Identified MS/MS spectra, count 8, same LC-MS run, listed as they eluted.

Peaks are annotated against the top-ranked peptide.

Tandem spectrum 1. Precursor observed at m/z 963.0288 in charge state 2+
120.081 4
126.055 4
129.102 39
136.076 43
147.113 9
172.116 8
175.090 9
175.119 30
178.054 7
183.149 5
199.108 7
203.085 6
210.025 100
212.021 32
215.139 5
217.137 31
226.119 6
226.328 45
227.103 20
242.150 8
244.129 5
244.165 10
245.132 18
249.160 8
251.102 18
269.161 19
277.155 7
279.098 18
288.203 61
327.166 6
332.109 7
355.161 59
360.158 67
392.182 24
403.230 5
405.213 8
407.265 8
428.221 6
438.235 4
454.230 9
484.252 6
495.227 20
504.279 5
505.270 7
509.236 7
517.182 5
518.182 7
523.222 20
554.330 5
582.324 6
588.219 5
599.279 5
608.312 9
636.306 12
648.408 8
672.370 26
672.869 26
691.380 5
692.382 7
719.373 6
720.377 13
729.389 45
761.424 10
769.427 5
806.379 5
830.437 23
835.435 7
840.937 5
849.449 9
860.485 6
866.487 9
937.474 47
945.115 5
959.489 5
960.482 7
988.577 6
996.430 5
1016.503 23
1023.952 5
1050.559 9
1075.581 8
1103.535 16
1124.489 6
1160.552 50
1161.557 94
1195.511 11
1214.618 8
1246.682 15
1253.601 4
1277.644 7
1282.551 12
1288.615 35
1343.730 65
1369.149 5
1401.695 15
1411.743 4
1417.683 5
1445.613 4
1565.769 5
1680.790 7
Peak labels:
ion	m/z
y2+ +HL	269.161
y4+ +SQ	484.252
y5+ +D	599.279
y8+ +PQL	937.474
y9+ +L	1050.559
y11+ +PV	1246.682
y12+ +P	1343.730
y12++	672.370
y15++ +PEQ	849.449
b5+	582.324
b9+	988.577
y15-NH3++	840.937
a5+	554.330
y12++ M+1	672.869
Proposed peptide: KVPEQPPVLPQLDSQHL
P(correct): 90%
Next best: nothing close
Formula: C87H141N23O26; Mass error: +0.6 ppm; Source protein: Nucleobindin-1 (Nucb1, Q63083); Taxon: Rattus norvegicus
Probable second peptide in the scan: MLDYLQGSGETPQTDIR, charge 2, m/z 962.46; its peaks: y1+ 175.119, b2+ 245.132, y2+ 288.203, b3+ 360.158, y3+ 403.230, y4+ 504.279, b4+ 523.222, b5+ 636.306, y6+ 729.389, y7+ 830.437, y9+ 1016.503, y10+ 1103.535, y11+ 1160.552, y12+ 1288.615, y13+ 1401.695

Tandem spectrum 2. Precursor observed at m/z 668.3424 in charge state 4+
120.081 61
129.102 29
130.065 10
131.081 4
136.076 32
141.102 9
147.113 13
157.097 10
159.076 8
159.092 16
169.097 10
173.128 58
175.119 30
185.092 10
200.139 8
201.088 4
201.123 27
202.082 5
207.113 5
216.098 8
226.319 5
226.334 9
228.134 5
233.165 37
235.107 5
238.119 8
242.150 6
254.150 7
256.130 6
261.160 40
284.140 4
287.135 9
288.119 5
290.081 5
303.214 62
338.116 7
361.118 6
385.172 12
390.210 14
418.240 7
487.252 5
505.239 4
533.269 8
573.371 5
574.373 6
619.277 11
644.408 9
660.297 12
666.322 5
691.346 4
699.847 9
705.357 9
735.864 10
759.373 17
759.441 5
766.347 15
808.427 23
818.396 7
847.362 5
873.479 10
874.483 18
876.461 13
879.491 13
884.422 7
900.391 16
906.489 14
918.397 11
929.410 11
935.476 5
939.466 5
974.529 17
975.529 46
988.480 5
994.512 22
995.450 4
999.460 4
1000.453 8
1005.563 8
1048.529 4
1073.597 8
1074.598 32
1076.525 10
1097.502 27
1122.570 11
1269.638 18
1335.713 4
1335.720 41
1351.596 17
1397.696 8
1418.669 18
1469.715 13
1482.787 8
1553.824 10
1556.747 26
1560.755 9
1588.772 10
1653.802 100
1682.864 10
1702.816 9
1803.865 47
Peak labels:
ion	m/z
y1+ +K	147.113
y11+	1335.720
y12+ +F	1482.787
y13+ +A	1553.824
y14+ +E	1682.864
b6+	705.357
b8+ +PW	988.480
y1-H2O+	129.102
b4-NH3+	487.252
F immonium	120.081
Y immonium	136.076
W immonium	159.092
Proposed peptide: KFDLNSPWEAFPAYRQPPEHLK
P(correct): 90%
Next best: nothing close
Formula: C126H180N32O33; Mass error: +0.5 ppm; Source protein: NADH dehydrogenase [ubiquinone] iron-sulfur protein 3, mitochondrial (Ndufs3, D3ZG43); Taxon: Rattus norvegicus

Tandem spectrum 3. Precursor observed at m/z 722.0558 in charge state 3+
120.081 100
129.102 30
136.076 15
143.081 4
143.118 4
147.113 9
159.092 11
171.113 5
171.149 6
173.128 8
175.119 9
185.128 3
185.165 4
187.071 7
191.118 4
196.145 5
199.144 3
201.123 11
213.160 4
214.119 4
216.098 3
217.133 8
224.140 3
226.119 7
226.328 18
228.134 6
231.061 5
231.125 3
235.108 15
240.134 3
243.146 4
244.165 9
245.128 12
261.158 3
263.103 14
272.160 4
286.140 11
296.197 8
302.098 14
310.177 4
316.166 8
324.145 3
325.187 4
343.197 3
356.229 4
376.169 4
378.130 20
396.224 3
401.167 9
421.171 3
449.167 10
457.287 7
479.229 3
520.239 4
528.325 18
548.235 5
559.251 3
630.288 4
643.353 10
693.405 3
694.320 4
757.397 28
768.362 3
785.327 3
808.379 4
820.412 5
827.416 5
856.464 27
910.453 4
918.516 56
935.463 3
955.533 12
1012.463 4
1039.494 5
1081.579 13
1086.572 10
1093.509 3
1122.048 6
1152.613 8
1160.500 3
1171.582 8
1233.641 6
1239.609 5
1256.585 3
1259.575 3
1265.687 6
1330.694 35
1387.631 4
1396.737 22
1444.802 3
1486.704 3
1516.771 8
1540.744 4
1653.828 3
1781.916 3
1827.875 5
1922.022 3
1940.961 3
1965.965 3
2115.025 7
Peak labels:
ion	m/z
y1+ +K	147.113
y2+ +Y	310.177
y7+	910.453
y8+ +E	1039.494
y10+ +SI	1239.609
y16+	1922.022
b2+ +NK	243.146
b3+ +L	356.229
y1-H2O+	129.102
b2-NH3+	226.119
Y immonium	136.076
Proposed peptide: NKLQSQLLSIEKEVDEYK
P(correct): 90%
Next best: nothing close
Formula: C95H158N24O33; Mass error: +1.5 ppm; Source protein: Dynamin-1 (Dnm1, P21575); Taxon: Rattus norvegicus

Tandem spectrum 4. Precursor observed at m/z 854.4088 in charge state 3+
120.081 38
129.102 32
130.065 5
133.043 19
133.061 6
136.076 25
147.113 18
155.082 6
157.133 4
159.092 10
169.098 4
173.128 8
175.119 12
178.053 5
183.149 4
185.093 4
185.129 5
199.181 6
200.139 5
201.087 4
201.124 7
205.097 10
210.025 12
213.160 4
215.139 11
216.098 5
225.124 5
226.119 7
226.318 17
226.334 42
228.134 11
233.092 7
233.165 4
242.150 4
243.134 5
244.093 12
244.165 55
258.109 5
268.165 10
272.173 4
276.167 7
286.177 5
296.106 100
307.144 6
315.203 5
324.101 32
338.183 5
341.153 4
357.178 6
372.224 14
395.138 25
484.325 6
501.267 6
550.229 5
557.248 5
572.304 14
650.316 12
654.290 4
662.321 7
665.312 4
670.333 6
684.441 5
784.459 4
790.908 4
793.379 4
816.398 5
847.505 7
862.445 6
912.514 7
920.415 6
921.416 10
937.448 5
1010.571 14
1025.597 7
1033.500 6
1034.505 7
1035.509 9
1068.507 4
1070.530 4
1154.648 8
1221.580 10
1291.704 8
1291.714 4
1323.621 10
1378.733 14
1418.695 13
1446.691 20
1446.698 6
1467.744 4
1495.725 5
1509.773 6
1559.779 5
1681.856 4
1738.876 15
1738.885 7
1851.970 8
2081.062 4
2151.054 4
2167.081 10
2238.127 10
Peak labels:
ion	m/z
y1+ +K	147.113
y2+ +P	244.165
y3+ +A	315.203
y4+ +G	372.224
y5+ +E	501.267
y6+ +A	572.304
y8+ +LV	784.459
y9+ +Q	912.514
y10+ +I	1025.597
y11+ +E	1154.648
y12+ +H	1291.704
y13+ +S	1378.733
y14+ +M	1509.773
y15++ +A	790.908
y16+ +T	1681.856
y17+ +G	1738.876
y18+ +L	1851.970
y21+ +SNN	2167.081
y22+ +A	2238.127
b2+ +C[Carbamidomethyl]Y	324.101
b3+ +A	395.138
y1-H2O+	129.102
a1+	133.043
a2+	296.106
internal AP	169.098
internal NL-CO	200.139
internal AE	201.087
internal LV	213.160
internal EI-CO	215.139
internal EI-H2O	225.124
internal GAP	226.119
internal NL	228.134
internal IQ	242.150
internal EI	243.134
internal AEG	258.109
internal VAEG	357.178
Y immonium	136.076
Proposed peptide: C[Carbamidomethyl]YASNNLGTAMSHEIQLVAEGAPK
P(correct): 99%
Next best: nothing close
Formula: C108H173N31O37S2; Mass error: -0.2 ppm; Source protein: Neural cell adhesion molecule L1 (L1cam, Q05695); Taxon: Rattus norvegicus

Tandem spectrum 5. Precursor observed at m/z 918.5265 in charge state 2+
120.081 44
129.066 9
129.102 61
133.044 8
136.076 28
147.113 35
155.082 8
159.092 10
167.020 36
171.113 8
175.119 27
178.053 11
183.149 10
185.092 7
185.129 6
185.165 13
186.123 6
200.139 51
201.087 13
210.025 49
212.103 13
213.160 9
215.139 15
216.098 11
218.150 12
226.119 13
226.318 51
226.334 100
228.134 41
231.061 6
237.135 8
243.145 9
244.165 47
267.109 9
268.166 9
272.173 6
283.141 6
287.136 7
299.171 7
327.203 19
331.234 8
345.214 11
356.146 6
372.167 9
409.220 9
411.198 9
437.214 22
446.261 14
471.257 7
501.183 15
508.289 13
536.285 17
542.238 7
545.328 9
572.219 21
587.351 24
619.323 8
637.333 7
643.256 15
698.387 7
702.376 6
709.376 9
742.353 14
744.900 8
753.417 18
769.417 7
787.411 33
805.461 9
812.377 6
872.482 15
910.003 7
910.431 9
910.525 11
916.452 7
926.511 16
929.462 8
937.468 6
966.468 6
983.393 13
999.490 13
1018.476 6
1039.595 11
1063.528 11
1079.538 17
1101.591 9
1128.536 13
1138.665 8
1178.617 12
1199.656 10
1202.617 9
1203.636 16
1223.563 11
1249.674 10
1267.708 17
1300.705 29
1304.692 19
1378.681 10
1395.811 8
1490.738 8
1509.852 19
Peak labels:
ion	m/z
y1+ +K	147.113
y2+ +A	218.150
y3+ +L	331.234
y4+ +D	446.261
y5+ +V	545.328
y8+ +HML	926.511
y9+ +L	1039.595
y10+ +V	1138.665
y11+ +E	1267.708
y12+ +K	1395.811
y13+ +N	1509.852
b2+ +NL	228.134
b3+ +V	327.203
b6+ +NKE	698.387
b13++	753.417
y1-H2O+	129.102
b13-NH3++	744.900
a2+	200.139
p-NH3++	910.003
internal VNKE	471.257
Proposed peptide: NLVNKEVLHMLVDLAK
P(correct): 99%
Next best: nothing close
Formula: C82H142N22O23S; Mass error: +2.5 ppm; Source protein: Glucose-6-phosphate isomerase (Gpi, Q6P6V0); Taxon: Rattus norvegicus
Probable second peptide in the scan: GLEHVTVDDLVAEITPK, charge 2, m/z 918.49; its peaks: b2+ 171.113, y2+ 244.165, y3+ 345.214, b4+ 437.214, b5+ 536.285, b6+ 637.333, b10+ 1079.538, y11+ 1199.656, y12+ 1300.705, b13+ 1378.681

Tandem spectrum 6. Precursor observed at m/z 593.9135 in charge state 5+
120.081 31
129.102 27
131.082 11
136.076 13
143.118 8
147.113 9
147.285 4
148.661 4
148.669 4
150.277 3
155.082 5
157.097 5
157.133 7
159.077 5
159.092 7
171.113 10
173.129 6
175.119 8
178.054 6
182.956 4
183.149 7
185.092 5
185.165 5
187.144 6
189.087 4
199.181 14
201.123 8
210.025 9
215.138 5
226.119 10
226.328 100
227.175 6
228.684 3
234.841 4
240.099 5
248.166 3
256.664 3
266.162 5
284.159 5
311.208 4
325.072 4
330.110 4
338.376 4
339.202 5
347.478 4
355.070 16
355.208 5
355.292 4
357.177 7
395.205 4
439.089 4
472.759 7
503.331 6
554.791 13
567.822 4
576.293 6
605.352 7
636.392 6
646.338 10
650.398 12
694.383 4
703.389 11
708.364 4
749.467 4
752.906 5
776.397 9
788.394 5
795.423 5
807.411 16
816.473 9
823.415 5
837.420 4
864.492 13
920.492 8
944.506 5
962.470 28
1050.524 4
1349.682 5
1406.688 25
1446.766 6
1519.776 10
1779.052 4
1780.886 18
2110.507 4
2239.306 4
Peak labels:
ion	m/z
y1+ +K	147.113
y3+ +AH	355.208
y5+ +LH	605.352
y7+ +SD	807.411
y8+ +L	920.492
y10++ +ST	554.791
y14+	1446.766
b2+ +VA	171.113
b4+ +DA	357.177
b13++	646.338
b14+ +D	1406.688
b15+ +L	1519.776
b17++ +PG	837.420
y1-H2O+	129.102
y2-H2O+	266.162
y7-H2O++	395.205
a2+	143.118
Proposed peptide: VADALAKAADHVEDLPGALSTLSDLHAHK
P(correct): 90%
Next best: nothing close
Formula: C129H209N37O43; Mass error: +0.2 ppm

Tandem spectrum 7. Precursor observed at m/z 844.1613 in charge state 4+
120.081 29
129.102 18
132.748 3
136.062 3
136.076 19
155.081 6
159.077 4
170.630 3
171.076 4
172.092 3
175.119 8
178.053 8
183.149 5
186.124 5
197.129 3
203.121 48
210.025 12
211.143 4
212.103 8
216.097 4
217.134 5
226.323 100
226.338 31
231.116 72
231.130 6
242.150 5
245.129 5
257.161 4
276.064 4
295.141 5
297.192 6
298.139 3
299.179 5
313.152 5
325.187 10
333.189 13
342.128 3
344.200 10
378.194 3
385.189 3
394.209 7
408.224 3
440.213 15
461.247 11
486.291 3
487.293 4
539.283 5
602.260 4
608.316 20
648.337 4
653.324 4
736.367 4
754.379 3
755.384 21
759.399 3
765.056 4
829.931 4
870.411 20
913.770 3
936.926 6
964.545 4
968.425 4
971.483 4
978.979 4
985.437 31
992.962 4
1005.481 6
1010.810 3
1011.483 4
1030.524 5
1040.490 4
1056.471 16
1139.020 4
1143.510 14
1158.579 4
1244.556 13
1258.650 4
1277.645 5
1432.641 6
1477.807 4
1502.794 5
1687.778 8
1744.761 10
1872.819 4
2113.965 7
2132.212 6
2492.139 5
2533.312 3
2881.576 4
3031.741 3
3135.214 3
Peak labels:
ion	m/z
y1+ +R	175.119
y3+ +GT	333.189
y4+ +Q	461.247
y4++	231.130
y5+ +F	608.316
y6+ +F	755.384
y6++	378.194
y7+ +D	870.411
y8+ +D	985.437
y9+ +A	1056.471
y10+ +S	1143.510
y11+ +T	1244.556
y16+	1744.761
y17++ +K	936.926
y20++ +YLQ	1139.020
y22+ +NT	2492.139
y28+++	1010.810
b2+ +MV	231.116
b3+ +I	344.200
a2+	203.121
internal PG	155.081
internal SA	159.077
internal IP-CO	183.149
internal IP	211.143
internal PGG	212.103
internal NT	216.097
internal LQ	242.150
internal QK	257.161
internal PSQ-H2O	295.141
internal PSQ	313.152
internal IPGG	325.187
internal PGGID	440.213
internal PGGIDV	539.283
internal PSQGMT	602.260
F immonium	120.081
Y immonium	136.076
Proposed peptide: MVIPGGIDVNTYLQKPSQGMTSADDFFQGTR
P(correct): 99%
Next best: nothing close
Formula: C147H229N39O48S2; Mass error: +1.3 ppm; Source protein: Dihydropyrimidinase-related protein 1 (Crmp1, Q62950); Taxon: Rattus norvegicus

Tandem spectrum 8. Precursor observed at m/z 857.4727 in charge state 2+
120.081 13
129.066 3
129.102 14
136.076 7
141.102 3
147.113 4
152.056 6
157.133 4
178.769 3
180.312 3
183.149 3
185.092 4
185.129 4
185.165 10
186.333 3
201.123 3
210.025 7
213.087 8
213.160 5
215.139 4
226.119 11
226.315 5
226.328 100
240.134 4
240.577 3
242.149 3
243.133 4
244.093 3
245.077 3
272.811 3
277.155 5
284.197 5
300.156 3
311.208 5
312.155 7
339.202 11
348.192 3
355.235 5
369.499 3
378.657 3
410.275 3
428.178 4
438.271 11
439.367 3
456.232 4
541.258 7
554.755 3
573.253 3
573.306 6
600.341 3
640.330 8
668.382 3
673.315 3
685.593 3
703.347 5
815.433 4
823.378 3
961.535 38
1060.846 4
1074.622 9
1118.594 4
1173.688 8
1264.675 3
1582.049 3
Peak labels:
ion	m/z
y1+ +K	147.113
y9+	961.535
y10+ +I	1074.622
y11+ +V	1173.688
b5+	428.178
b6+ +L	541.258
b7+ +V	640.330
y1-H2O+	129.102
internal PGA	226.119
internal GAL	242.149
internal ALV	284.197
internal PGAL	339.202
internal PGALV	438.271
internal PFSGAL	573.306
F immonium	120.081
Proposed peptide: SDPGALVIPFSGALELK
P(correct): 90%
Next best: nothing close
Formula: C79H128N18O24; Mass error: -2.4 ppm; Source protein: Obg-like ATPase 1 (Ola1, A0JPJ7); Taxon: Rattus norvegicus

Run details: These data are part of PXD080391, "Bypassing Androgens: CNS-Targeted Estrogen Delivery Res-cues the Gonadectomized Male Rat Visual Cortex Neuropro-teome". Organism of origin: Rattus norvegicus. Proteins were cut into peptides with trypsin. Mass spectrometer: Orbitrap Exploris 480.